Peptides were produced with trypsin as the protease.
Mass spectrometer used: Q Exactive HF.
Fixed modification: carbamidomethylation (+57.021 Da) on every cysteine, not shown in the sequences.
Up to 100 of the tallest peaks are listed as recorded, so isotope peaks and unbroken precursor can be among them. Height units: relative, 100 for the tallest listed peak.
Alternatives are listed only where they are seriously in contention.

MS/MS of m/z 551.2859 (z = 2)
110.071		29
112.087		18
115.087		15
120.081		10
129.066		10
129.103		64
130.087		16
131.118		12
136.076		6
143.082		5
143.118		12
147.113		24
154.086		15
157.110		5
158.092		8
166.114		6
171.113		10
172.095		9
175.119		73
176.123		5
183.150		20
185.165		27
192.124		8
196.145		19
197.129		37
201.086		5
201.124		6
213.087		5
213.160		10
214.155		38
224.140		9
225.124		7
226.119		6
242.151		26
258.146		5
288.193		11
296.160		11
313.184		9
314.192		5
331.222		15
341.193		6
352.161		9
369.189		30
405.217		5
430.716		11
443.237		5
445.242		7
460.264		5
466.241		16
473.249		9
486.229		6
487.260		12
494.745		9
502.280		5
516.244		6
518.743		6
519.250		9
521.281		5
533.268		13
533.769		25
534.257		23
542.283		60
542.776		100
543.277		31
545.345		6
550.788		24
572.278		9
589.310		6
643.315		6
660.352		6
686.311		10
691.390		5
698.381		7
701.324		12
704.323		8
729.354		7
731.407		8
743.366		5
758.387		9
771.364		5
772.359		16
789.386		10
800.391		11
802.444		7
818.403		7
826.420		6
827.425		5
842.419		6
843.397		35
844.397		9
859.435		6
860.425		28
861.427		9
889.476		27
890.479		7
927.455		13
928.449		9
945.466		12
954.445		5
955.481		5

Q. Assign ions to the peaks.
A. 175.119 [y(1)]; 331.222 [y(2)]; 460.264 [y(3)]; 589.310 [y(4)]; 789.386 [y(6)]; 860.425 [y(7)]; 430.716 [y(7)++]; 487.260 [y(8)++]; 242.151 [b(2)]; 927.455 [b(8)]; 157.110 [y(1)-H2O]; 158.092 [y(1)-NH3]; 314.192 [y(2)-NH3]; 443.237 [y(3)-NH3]; 572.278 [y(4)-NH3]; 701.324 [y(5)-NH3]; 772.359 [y(6)-NH3]; 842.419 [y(7)-H2O]; 843.397 [y(7)-NH3]; 224.140 [b(2)-H2O]; 225.124 [b(2)-NH3]; 296.160 [b(3)-NH3]; 214.155 [a(2)]; 542.283 [p-H2O++]; 542.776 [p-NH3++]; 115.087 [internal AA-CO]; 143.082 [internal AA]; 201.086 [internal AE]; 112.087 [imm R-NH3]; 176.123 [y(1) iso1]; 543.277 [p-NH3++ iso1]; 844.397 [y(7)-NH3 iso1]; 861.427 [y(7) iso1]

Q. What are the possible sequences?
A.
1. QLAAEEERR - confident

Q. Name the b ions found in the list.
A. b2 and b8.

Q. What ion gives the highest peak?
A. mz=542.776; ion=p-NH3++; description=the whole peptide after loss of ammonia

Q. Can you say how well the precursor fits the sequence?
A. m/z (calc) = 551.2860; error = -0.2 ppm.

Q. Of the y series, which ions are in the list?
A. y1, y2, y3, y4, y6, y7 and y8.